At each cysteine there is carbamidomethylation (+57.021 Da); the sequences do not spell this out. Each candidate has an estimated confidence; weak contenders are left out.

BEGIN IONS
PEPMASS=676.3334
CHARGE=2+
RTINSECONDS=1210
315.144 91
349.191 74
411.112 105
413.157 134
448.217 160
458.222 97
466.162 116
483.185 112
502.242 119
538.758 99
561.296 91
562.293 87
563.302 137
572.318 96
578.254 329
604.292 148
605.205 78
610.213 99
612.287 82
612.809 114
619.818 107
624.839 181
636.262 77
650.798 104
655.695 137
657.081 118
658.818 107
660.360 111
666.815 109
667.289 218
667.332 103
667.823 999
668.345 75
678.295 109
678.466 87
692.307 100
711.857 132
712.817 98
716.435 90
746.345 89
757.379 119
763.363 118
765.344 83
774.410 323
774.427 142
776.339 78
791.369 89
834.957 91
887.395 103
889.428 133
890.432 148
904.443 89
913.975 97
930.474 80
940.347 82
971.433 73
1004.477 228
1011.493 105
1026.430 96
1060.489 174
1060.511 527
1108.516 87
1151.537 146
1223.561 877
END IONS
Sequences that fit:
1. KYGNDNVIASDR [very high, 99%]
Modified residues: none
Chemical formula: C56H90N18O21
Calculated mass: 1350.6528 Da
Cleavages seen: 8 of 11
Protein: GDP-L-fucose synthase (NEF87_000166, A0ABY6HKD3)
Observed mass: 1350.652 Da
Ion assignments:
448.22: y4+
561.30: y5+
660.36: y6+
774.41: y7+
889.43: y8+
502.24: y9++
1060.51: y10+
1223.56: y11+
612.29: y11++
349.19: b3+
578.25: b5+
692.31: b6+
791.37: b7+
904.44: b8+
757.38: y7-NH3+
667.33: parent-H2O++
667.82: parent-NH3++
890.43: y8+ isotope

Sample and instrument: The material is from Candidatus Lokiarchaeum ossiferum. Digest: trypsin. Analysis was carried out on timsTOF HT.